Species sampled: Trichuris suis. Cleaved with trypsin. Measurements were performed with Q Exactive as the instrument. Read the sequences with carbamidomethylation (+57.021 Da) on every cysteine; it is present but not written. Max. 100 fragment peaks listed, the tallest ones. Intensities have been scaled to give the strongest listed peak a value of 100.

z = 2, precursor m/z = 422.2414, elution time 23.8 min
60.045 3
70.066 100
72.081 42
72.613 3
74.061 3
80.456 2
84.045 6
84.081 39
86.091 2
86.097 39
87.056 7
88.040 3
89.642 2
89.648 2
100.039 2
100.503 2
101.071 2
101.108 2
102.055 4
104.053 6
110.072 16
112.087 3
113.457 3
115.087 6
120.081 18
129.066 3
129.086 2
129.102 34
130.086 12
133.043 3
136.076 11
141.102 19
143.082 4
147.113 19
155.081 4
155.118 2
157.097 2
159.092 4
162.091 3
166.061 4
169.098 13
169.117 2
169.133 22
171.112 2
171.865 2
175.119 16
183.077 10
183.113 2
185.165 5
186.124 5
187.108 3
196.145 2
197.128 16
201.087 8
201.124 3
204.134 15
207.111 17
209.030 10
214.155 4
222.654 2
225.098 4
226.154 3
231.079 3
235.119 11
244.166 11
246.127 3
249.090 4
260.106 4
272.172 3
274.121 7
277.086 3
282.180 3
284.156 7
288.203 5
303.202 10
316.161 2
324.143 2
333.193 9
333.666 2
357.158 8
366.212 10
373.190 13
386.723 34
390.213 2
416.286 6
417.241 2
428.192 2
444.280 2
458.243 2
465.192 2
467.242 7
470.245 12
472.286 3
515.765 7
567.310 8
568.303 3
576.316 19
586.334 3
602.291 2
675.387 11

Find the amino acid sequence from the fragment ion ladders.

Precursor neutral mass is 842.468 Da (m/z 422.2414, charge state 2+).

y fragments, read from the C-terminus, starting with one water and one proton (19.018):
y1 147.113: +128.095 = K
y2 204.134: +57.021 = G
y3 303.202: +99.068 = V
y4 416.286: +113.084 = L/I
y5 576.316: +160.030 = C(+57.02)
y6 675.387: +99.071 = V
From the final y ion to the full peptide (MH+): 168.09 = a gap that could be A + P

The b series goes from the N-terminus, and its starting value is a proton (1.007):
b2 169.098: +168.091 = a gap that could be A + P
b4 428.192: +259.094 = a gap that could be C(+57.02) + V, or M + Q

So far the sequence reads {168.091}VCLVGK, with masses in place of the unread parts. L stands for leucine or isoleucine, which have the same mass.

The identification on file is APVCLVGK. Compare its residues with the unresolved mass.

168.091 = AP (calculated 168.090)
Peptide mass: 842.468 Da (calculated).

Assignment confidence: 0.99
Interpreted peaks: 70.066 [imm P] | 72.081 [imm V] | 84.081 [imm K-17] | 86.097 [imm L/I] | 101.108 [imm K] | 129.102 [y1-18] | 130.086 [y1-17] | 133.043 [imm C(cam)] | 141.102 [a2] | 147.113 [y1] | 157.097 [VG internal] | 169.098 [b2] | 169.133 [PV-28 internal] | 186.124 [y2-18] | 187.108 [y2-17] | 197.128 [PV internal] | 204.134 [y2] | 246.127 [CL-28 internal] | 260.106 [VC internal] | 274.121 [CL internal] | 303.202 [y3] | 357.158 [PVC internal] | 373.190 [VCL internal] | 386.723 [y7^2+] | 416.286 [y4] | 428.192 [b4] | 470.245 [PVCL internal] | 576.316 [y5] | 675.387 [y6]